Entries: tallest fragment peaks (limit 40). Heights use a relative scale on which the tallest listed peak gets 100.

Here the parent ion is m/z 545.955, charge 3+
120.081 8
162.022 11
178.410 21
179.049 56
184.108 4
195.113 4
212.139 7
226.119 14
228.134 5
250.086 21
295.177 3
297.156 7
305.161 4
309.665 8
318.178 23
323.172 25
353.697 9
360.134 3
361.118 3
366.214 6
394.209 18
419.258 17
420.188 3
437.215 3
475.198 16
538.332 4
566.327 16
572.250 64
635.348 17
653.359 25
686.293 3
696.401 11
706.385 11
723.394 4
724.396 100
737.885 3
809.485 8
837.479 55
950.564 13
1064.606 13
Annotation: 724.396 b4, 572.250 y5, 179.049 y1, 837.479 b5, 323.172 int PPQ, 653.359 b3, 250.086 y2, 394.209 int PPQA, 419.258 b1, 635.348 b3-H2O, 475.198 y4, 566.327 b2, 226.119 int PQ, 1064.606 b7, 950.564 b6, 696.401 a4, 706.385 b4-H2O, 120.081 F immonium, 809.485 a5, 297.156 int PQA, 228.134 int IN, 538.332 a2, 195.113 int PP, 360.134 y3-H2O, 437.215 int NPPQ, 686.293 y6, 361.118 y3-NH3
Proposed sequence: (tmtpro)-NFSAIINPPQAC(cam)
Match probability: 0.99
Mods: a TMTpro tag on the N-terminus and carbamidomethylation on C12 | Chemical formula: C66[13C]7H115N17[15N]2O21S | Calculated mass: 1634.8411 Da | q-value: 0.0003 | Protein: Dihydrolipoyllysine-residue acetyltransferase component of pyruvate dehydrogenase complex, mitochondrial (DLAT, P10515) | Position in protein: 575-586 | Protein's organism: Homo sapiens | Precursor neutral mass: 1634.843 Da

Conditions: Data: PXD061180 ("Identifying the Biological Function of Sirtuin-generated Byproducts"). Organism: Homo sapiens. Enzyme: trypsin. Mass spectrometer: Orbitrap Fusion Lumos. Fragmentation method: HCD.